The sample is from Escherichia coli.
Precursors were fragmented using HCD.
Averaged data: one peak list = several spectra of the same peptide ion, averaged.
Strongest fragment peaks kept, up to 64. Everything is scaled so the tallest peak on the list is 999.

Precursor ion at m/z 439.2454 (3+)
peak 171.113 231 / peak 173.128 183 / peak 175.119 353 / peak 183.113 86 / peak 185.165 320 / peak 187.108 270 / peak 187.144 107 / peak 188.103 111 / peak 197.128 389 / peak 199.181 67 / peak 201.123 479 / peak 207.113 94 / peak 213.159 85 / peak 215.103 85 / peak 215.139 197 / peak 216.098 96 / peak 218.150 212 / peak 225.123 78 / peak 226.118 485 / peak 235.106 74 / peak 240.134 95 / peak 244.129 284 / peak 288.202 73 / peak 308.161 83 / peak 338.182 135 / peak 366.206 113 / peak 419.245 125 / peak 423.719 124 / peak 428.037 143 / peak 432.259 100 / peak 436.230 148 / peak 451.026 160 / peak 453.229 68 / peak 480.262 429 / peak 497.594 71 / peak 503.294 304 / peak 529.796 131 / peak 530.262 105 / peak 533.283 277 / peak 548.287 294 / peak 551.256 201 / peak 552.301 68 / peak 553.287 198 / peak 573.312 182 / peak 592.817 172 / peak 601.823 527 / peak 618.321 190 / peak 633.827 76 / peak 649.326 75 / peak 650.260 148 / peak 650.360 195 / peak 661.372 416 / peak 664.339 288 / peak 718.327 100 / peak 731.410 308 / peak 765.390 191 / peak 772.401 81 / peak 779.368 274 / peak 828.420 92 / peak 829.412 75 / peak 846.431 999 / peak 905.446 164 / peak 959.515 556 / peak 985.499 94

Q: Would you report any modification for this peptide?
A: No, nothing to report.

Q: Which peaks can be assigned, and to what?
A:
218.15	y2
503.29	y4
618.32	y5
731.41	y6
366.21	y6++
846.43	y7
423.72	y7++
959.52	y8
480.26	y8++
529.80	y9++
573.31	y10++
601.82	y11++
171.11	b2
201.12	y2-NH3
828.42	y7-H2O
829.41	y7-NH3
592.82	y11-H2O++
240.13	b3-H2O
185.17	internal-VI-CO
187.11	internal-SV
213.16	internal-VI
226.12	internal-GSV-H2O
244.13	internal-GSV

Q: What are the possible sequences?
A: LGSVIDIDREAK
Confidence: 0.99
Could also be: none

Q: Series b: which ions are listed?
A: b2.

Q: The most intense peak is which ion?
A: You are looking at y7 at m/z 846.431, which corresponds to the last 7 residues (DIDREAK), charge 1+.